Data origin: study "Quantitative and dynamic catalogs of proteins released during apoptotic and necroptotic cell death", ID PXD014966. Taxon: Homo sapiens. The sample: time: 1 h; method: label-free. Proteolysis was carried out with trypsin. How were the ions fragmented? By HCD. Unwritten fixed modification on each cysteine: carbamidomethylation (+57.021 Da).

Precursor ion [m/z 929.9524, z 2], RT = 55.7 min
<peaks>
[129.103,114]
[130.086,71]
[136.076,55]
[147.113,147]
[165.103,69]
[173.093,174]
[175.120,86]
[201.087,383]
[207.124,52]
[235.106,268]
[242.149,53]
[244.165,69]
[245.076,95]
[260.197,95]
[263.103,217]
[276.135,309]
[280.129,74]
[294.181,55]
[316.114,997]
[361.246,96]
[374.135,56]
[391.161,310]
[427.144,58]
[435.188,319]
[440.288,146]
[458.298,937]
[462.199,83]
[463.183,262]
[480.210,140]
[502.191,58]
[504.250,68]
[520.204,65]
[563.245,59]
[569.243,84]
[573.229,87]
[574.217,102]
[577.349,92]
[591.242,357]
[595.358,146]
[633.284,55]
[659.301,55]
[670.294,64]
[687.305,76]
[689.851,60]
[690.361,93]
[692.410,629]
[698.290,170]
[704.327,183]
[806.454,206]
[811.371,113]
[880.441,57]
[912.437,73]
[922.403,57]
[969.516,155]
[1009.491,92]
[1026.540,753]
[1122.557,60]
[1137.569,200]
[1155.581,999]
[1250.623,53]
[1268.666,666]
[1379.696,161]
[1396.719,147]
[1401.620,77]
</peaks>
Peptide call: AEDFQIEGYNPHPTIK, almost certain, 99%
Modified residues: none | Chemical formula: C84H123N21O27 | Calculated mass: 1857.8897 Da | Bonds covered: 14 of 15 | Source protein: Thymidylate synthase (TYMS, P04818) | Measured neutral mass: 1857.890 Da | Stretches of unproven order: A1-E2
Peaks accounted for:
129.103: y1-H2O
130.086: y1-NH3
136.076: imm. Y
147.113: y1
173.093: a2
201.087: b2
235.106: internal DF-CO
242.149: internal QI
245.076: internal ED
260.197: y2
263.103: internal DF
276.135: internal FQ
316.114: b3
361.246: y3
391.161: internal DFQ
435.188: a4
440.288: y4-H2O
458.298: y4
463.183: b4
520.204: internal EDFQ
563.245: a5
573.229: b5-H2O
574.217: b5-NH3
577.349: y5-H2O
591.242: b5
595.358: y5
687.305: b6-NH3
692.410: y6
704.327: b6
806.454: y7
969.516: y8
1026.540: y9
1137.569: y10-H2O
1155.581: y10
1268.666: y11
1379.696: y12-NH3
1396.719: y12
1401.620: b12